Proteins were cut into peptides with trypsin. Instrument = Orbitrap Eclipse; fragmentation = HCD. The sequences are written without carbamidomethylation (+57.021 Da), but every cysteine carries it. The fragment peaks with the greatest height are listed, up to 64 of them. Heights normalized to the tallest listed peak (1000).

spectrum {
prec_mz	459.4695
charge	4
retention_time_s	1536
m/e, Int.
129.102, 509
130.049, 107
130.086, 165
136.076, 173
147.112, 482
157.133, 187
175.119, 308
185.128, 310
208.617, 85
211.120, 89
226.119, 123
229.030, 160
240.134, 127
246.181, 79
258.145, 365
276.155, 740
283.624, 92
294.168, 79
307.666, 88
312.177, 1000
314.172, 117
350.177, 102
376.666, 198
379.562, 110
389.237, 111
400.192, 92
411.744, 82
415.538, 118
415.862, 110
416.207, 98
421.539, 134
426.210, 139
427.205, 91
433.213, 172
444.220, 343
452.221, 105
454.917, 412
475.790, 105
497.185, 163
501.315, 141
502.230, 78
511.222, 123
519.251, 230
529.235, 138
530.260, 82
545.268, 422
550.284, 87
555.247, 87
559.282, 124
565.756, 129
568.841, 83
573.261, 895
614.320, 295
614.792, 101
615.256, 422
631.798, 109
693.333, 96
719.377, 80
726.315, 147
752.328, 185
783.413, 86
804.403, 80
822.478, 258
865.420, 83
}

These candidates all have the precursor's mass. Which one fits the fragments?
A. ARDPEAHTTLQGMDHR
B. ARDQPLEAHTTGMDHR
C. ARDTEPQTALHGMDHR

ARDTEPQTALHGMDHR, choice C. Matched ions (b and y): 4 for A, 4 for B and 10 for C.

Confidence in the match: very strong
Fragment ions: 312.177 -> y2, 573.261 -> b5, 545.268 -> a5, 444.220 -> b4, 175.119 -> y1, 519.251 -> y9(2+), 376.666 -> y6(2+), 752.328 -> y6, 433.213 -> y7(2+), 426.210 -> b4-H2O, 421.539 -> y11(3+), 427.205 -> y3, 211.120 -> b2-NH3, 555.247 -> b5-H2O, 294.168 -> y2-H2O